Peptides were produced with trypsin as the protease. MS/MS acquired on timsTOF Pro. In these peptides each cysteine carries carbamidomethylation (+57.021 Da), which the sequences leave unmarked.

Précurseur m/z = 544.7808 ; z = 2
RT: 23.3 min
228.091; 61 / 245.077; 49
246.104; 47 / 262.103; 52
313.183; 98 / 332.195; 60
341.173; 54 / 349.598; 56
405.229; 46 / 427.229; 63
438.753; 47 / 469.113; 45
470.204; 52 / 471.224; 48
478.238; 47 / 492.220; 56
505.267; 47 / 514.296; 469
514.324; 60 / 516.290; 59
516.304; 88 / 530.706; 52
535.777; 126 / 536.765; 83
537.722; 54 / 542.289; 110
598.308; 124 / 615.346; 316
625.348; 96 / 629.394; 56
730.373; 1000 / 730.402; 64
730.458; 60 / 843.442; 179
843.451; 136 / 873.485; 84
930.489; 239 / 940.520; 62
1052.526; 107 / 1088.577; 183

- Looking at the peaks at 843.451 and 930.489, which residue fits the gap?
  The gap equals 87.038 and corresponds to serine (S), which has a residue mass of 87.032.

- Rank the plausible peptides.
  SASIDTPIER
Certainty: 99%
Alternatives: -

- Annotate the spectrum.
  730.373  y6
514.296  y4
615.346  y5
930.489  y8
843.451  y7
535.777  precursor-H2O++
598.308  y5-NH3
246.104  b3

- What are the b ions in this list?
  b3.

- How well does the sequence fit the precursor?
  Since the calculated m/z is 544.7828, the error works out to -3.6 ppm.